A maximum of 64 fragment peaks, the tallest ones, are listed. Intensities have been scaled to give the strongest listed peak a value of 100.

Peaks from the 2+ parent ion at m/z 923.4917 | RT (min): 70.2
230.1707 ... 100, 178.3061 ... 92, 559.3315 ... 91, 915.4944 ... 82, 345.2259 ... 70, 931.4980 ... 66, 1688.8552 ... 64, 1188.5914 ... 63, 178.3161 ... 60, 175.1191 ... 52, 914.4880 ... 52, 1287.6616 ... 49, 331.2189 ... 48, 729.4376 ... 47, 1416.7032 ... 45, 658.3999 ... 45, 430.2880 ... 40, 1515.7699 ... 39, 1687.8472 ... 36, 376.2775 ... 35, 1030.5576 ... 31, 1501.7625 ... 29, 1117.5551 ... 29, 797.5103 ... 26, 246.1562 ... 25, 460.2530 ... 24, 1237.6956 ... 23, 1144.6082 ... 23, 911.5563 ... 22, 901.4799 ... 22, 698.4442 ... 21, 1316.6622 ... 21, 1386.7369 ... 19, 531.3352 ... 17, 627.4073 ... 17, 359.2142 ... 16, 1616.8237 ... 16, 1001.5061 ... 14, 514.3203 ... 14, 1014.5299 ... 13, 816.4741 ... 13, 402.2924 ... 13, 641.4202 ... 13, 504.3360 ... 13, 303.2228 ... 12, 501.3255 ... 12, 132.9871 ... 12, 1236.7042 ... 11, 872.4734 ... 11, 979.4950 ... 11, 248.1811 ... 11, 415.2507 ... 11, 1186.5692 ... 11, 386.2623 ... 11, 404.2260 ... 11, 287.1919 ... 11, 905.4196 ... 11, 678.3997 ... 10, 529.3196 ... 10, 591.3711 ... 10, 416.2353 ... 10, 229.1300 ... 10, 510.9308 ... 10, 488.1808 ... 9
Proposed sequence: [+229.1629]-TVEVASDVNIEDVAR (prob. 0.99)
Modified residues: a TMT 6/10/11-plex tag on the N-terminus; Calculated mass: 1844.9683 Da; Intensity explained: 61%; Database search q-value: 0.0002; From protein: Katanin p60 ATPase-containing subunit A1 (AAA1, Q9SEX2); Residues: 428-442; Protein's organism: Arabidopsis thaliana; Measured neutral mass: 1844.969 Da; Order not fixed by the main ion series: I10-E11
Ions assigned: 175.1191 y1, 229.1300 y2-NH3, 230.1707 whole tag, 246.1562 y2, 303.2228 a1, 331.2189 b1, 345.2259 y3, 402.2924 a2, 430.2880 b2, 460.2530 y4, 531.3352 a3, 559.3315 b3, 658.3999 b4, 729.4376 b5, 816.4741 b6, 914.4880 p-H2O²⁺, 915.4944 y8, 931.4980 b7, 1030.5576 b8, 1117.5551 y10, 1144.6082 b9, 1188.5914 y11, 1287.6616 y12, 1386.7369 b11, 1416.7032 y13, 1501.7625 b12, 1515.7699 y14

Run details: The sample originates from Arabidopsis thaliana. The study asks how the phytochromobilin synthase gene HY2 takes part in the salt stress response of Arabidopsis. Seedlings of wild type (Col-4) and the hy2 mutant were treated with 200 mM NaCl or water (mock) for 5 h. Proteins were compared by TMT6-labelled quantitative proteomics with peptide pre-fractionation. Conditions of this sample: strain: Col-4; material: seedlings; genotype: wild type; medium: half-strength Murashige and Skoog, 1% sucrose, agar; fraction: 5. The proteins underwent trypsin digestion. Instrument: Orbitrap Fusion Lumos; fragmentation: HCD.